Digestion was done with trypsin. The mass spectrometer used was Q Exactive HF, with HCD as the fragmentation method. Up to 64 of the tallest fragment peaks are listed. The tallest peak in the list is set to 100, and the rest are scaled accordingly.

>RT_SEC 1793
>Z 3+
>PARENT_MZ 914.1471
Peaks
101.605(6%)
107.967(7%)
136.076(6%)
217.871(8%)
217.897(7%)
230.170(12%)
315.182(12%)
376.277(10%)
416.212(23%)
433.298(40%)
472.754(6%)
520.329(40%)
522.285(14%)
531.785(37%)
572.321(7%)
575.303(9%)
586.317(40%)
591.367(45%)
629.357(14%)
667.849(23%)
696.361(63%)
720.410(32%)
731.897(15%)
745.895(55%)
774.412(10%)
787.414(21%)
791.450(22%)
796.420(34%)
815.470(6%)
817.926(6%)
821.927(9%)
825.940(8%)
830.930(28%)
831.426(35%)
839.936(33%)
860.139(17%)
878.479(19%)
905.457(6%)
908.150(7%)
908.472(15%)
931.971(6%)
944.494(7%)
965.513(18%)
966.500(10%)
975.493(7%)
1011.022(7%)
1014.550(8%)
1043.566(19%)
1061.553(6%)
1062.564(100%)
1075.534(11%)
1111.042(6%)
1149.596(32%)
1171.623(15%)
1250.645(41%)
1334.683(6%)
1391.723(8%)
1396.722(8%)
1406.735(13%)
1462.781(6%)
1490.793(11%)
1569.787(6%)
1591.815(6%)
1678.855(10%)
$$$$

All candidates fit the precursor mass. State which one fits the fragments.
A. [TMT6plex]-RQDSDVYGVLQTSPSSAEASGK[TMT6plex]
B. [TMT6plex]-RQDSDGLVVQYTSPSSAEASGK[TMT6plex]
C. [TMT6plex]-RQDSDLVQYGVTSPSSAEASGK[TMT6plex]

[TMT6plex]-RQDSDLVQYGVTSPSSAEASGK[TMT6plex], candidate C. b and y ions with a match: 28 for A, 28 for B and 37 for C.

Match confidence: very high, 99%
Peak labels: [(1062.564, "y9+"), (696.361, "b10++"), (745.895, "b11++"), (591.367, "y4+"), (1250.645, "y11+"), (433.298, "y2+"), (586.317, "b8++"), (520.329, "y3+"), (531.785, "y9++"), (831.426, "b13-H2O++ iso1"), (796.420, "b12++"), (839.936, "b13++"), (1149.596, "y10+"), (720.410, "y5+"), (830.930, "b13-H2O++"), (416.212, "b5++"), (667.849, "b9++"), (791.450, "y6+"), (787.414, "b12-H2O++"), (878.479, "y7+"), (1043.566, "b7+"), (965.513, "y8+"), (908.472, "precursor-NH3+++"), (1171.623, "b8+"), (522.285, "b7++"), (629.357, "b3+"), (1406.735, "y13+"), (315.182, "b3++"), (230.170, "cleaved tag"), (1075.534, "b18++"), (1490.793, "b11+"), (376.277, "y1+"), (1678.855, "b13+"), (575.303, "y10++"), (1391.723, "b10+"), (944.494, "b6+"), (975.493, "b16++"), (472.754, "b6++"), (931.971, "b15++"), (136.076, "immonium Y"), (1334.683, "b9+"), (1111.042, "b19++"), (1569.787, "y14+"), (1462.781, "a11+")]